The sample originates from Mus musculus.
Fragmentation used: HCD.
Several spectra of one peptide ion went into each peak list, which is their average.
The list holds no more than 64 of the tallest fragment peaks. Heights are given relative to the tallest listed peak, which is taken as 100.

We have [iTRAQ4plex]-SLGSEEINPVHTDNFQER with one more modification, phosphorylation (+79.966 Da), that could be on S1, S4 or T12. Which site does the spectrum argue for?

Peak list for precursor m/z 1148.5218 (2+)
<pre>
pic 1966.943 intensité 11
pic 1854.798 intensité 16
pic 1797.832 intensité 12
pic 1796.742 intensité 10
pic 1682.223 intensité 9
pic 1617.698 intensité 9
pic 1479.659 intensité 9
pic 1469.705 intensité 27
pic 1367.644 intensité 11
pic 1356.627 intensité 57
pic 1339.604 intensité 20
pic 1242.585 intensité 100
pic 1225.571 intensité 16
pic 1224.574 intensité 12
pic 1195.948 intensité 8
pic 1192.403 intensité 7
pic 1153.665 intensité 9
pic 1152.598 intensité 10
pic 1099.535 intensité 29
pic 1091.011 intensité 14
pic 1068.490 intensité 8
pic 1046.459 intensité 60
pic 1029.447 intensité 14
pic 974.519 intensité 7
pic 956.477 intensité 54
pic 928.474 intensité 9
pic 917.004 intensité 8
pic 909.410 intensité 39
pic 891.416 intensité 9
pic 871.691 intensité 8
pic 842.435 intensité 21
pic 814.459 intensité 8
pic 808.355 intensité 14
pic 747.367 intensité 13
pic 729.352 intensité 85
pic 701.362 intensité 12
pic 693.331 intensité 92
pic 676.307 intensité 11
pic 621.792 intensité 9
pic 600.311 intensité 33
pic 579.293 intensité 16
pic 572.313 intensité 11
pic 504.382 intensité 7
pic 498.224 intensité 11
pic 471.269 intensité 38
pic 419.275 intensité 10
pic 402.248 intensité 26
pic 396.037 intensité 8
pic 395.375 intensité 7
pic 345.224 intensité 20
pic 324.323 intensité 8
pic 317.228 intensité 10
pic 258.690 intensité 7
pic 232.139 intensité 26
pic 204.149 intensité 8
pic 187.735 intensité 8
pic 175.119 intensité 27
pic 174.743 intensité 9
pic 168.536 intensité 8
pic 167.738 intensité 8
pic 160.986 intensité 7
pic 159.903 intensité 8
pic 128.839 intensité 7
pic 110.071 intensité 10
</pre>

Position of the modification: S4. Written out: [iTRAQ4plex]-SLGS[Phospho]EEINPVHTDNFQER. The evidence from b1 at 232.139, b2 at 345.224 and b3 at 402.248 fits S4 and not S1. y8 at 1046.459, y10 at 1242.585 and y11 at 1356.627: consistent with S4, not with T12.

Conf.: 0.99
Fragment matches: 110.071: imm H | 175.119: y1 | 204.149: a1 | 232.139: b1 | 317.228: a2 | 345.224: b2 | 402.248: b3 | 471.269: b4-H3PO4 | 579.293: y4 | 600.311: b5-H3PO4 | 621.792: y10 2+ | 676.307: y5-NH3 | 693.331: y5 | 729.352: b6-H3PO4 | 808.355: y6 | 842.435: b7-H3PO4 | 909.410: y7 | 956.477: b8-H3PO4 | 1029.447: y8-NH3 | 1046.459: y8 | 1099.535: precursor-H3PO4 2+ | 1152.598: b10-H3PO4 | 1224.574: y10-H2O | 1225.571: y10-NH3 | 1242.585: y10 | 1339.604: y11-NH3 | 1356.627: y11 | 1469.705: y12 | 1966.943: y17-H3PO4